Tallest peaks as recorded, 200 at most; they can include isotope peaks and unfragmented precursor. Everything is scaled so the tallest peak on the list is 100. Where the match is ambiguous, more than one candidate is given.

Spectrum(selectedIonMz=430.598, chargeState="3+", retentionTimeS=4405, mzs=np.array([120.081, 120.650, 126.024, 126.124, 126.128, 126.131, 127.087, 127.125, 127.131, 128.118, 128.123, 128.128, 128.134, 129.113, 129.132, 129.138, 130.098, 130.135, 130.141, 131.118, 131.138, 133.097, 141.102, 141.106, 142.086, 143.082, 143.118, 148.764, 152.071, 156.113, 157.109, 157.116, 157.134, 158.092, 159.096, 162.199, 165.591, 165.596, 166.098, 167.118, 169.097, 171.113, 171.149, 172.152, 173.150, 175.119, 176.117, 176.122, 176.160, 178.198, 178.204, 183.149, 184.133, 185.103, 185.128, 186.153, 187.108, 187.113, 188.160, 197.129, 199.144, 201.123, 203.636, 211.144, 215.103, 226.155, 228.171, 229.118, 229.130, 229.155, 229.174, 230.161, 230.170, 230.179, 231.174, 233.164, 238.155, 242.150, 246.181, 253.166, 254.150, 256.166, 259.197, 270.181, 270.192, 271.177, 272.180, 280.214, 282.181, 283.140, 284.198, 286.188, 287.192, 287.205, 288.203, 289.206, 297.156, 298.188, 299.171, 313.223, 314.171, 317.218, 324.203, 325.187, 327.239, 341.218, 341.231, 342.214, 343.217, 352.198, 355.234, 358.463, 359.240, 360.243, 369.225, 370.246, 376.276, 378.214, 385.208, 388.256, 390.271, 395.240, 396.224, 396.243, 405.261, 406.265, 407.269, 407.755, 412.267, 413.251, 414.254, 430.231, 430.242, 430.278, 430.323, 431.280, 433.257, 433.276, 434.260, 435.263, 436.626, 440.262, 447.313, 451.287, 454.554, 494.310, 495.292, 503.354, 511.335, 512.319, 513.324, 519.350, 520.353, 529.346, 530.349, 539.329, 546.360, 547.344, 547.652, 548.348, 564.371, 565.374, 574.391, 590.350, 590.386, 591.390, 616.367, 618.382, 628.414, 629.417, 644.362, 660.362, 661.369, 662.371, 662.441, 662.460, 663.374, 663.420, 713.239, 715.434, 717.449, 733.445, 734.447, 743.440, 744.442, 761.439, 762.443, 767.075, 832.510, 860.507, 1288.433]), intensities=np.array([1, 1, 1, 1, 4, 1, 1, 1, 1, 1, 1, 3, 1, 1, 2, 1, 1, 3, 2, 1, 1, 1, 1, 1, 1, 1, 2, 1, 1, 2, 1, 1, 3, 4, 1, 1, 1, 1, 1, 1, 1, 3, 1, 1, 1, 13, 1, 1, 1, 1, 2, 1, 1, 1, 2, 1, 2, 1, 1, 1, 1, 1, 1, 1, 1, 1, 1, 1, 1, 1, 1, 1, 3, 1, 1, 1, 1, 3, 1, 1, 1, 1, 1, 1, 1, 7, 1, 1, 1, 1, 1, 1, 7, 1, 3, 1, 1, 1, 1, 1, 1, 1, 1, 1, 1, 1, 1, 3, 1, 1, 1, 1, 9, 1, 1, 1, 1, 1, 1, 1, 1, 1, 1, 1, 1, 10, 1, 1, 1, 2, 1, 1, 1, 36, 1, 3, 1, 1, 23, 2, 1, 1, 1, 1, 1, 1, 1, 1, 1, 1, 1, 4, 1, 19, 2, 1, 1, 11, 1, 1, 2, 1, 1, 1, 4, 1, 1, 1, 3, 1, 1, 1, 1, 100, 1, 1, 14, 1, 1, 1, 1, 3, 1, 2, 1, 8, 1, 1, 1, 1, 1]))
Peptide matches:
- [TMT6plex]-GFLDVVAALR [0.99]
Formula: C57[13C]4H101N14[15N]O15; Matched intensity: 81%; Cleavages seen: 9 of 9; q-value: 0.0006; Observed mass: 1288.772 Da; Order not shown by the fragments: none
Fragment matches: 120.081 (F immonium), 126.124 (reporter), 126.128 (reporter), 126.131 (reporter), 127.125 (reporter), 127.131 (reporter), 128.123 (reporter), 128.128 (reporter), 128.134 (reporter), 129.113 (R immonium), 129.132 (reporter), 129.138 (reporter), 130.135 (reporter), 130.141 (reporter), 131.138 (reporter), 143.082 (AA internal), 143.118 (VA-CO internal), 157.109 (y1-H2O), 157.134 (AL-CO internal), 158.092 (y1-NH3), 159.096 (y1-NH3 M+1), 171.113 (VA internal), 171.149 (VV-CO internal), 172.152 (VV-CO internal M+1), 175.119 (y1), 176.122 (y1 M+1), 185.128 (AL internal), 187.108 (DV-CO internal), 199.144 (VV internal), 201.123 (LD-CO internal), 215.103 (DV internal), 229.118 (LD internal), 230.170 (tag ion), 231.174 (tag ion M+1), 242.150 (VAA internal), 256.166 (AAL internal), 259.197 (a1), 270.181 (VVA internal), 270.192 (y2-H2O), 271.177 (y2-NH3), 272.180 (y2-NH3 M+1), 287.192 (b1), 288.203 (y2), 289.206 (y2 M+1), 314.171 (DVV internal), 341.218 (VVAA internal), 341.231 (y3-H2O), 342.214 (y3-NH3), 343.217 (y3-NH3 M+1), 355.234 (VAAL internal), 359.240 (y3), 360.243 (y3 M+1), 385.208 (DVVA internal), 406.265 (a2), 407.269 (a2 M+1), 412.267 (y4-H2O), 413.251 (y4-NH3), 414.254 (y4-NH3 M+1), 434.260 (b2), 435.263 (b2 M+1), 512.319 (y5-NH3), 513.324 (y5-NH3 M+1), 519.350 (a3), 520.353 (a3 M+1), 529.346 (y5), 530.349 (y5 M+1), 547.344 (b3), 548.348 (b3 M+1), 628.414 (y6), 629.417 (y6 M+1), 644.362 (b4-H2O), 662.371 (b4), 663.374 (b4 M+1), 733.445 (a5), 734.447 (a5 M+1), 743.440 (y7), 744.442 (y7 M+1), 761.439 (b5), 762.443 (b5 M+1), 832.510 (a6), 860.507 (b6)

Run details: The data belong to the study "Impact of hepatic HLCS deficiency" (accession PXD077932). The specimen is from Mus musculus. Sample conditions: run type: fraction series; material: liver; genotype: Hlcs floxed; time: 24 h fasted; tmt mix: eGFP-injected control and iCre-injected Hlcs liver knockout; fraction: 12. Enzyme used for proteolysis: trypsin. MS2 spectra: HCD, acquired on Orbitrap Fusion Lumos.